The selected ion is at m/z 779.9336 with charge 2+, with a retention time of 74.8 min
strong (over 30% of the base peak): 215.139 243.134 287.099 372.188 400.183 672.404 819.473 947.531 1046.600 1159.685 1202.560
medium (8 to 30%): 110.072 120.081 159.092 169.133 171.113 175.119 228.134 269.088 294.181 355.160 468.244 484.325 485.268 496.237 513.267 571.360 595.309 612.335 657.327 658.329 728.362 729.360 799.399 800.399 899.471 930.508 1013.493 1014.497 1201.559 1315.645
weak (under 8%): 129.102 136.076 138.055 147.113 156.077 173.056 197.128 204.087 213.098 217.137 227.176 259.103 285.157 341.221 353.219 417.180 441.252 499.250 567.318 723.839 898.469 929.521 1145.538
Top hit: DGNILVQFTSPVIR
ID confidence: 99%
Other contenders: none
Mods: none; Elemental formula: C70H115N19O21; Calculated monoisotopic mass: 1557.8515 Da; Cleavages seen: 10 of 13; Protein match: DZF domain-containing protein (PSYICH_LOCUS7988, A0A9P0CZX7); Organism: Psylliodes chrysocephalus; Stretches of unproven order: D1-G2, P11-I13
Labelled peaks:
120.081: imm(F)
169.133: int PV-CO
173.056: b_2
175.119: y_1
197.128: int PV
227.176: int IL
228.134: int NI
259.103: a_3
269.088: b_3-H2O
285.157: int GNI
287.099: b_3
341.221: int NIL
372.188: a_4
400.183: b_4
484.325: y_4
496.237: b_5-NH3
513.267: b_5
571.360: y_5
595.309: b_6-NH3
612.335: b_6
672.404: y_6
819.473: y_7
929.521: y_8-H2O
930.508: y_8-NH3
947.531: y_8
1046.600: y_9
1159.685: y_10

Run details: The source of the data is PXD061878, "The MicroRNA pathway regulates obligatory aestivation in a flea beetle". Sample species: Psylliodes chrysocephalus. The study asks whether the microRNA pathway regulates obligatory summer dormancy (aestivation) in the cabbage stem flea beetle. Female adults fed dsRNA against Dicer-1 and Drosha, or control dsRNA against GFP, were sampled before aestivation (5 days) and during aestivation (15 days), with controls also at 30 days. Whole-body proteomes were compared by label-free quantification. The sample: material: whole body, adult females (pool of 4). Proteins were proteolysed with trypsin. Instrument: Q Exactive (fragmentation by HCD).